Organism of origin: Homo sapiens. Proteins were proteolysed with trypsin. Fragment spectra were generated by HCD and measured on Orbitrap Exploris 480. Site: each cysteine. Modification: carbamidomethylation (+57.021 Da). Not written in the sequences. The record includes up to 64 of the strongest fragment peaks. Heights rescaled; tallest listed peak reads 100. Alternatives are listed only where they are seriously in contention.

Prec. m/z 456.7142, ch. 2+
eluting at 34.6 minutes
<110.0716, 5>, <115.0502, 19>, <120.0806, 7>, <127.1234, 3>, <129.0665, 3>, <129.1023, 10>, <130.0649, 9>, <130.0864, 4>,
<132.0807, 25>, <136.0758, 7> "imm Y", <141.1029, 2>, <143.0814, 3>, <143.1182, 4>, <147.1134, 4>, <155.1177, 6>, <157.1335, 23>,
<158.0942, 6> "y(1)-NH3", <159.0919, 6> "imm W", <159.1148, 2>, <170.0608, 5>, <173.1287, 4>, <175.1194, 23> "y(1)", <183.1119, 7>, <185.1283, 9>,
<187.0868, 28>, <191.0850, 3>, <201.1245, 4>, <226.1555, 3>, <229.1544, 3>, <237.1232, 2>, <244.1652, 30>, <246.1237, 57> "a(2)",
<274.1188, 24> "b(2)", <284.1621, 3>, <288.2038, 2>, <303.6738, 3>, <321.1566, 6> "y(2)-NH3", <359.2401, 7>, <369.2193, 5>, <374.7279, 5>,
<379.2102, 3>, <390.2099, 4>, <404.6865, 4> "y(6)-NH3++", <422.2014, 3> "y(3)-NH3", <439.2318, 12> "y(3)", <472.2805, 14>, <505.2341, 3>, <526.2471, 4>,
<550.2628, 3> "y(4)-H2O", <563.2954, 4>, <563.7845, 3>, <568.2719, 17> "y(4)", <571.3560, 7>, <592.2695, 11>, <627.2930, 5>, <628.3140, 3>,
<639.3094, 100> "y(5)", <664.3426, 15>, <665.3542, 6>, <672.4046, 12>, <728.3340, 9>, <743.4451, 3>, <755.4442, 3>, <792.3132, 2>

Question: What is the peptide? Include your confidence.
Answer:
#1 SWAETYR 95%

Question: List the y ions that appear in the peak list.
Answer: y1, y3, y4 and y5.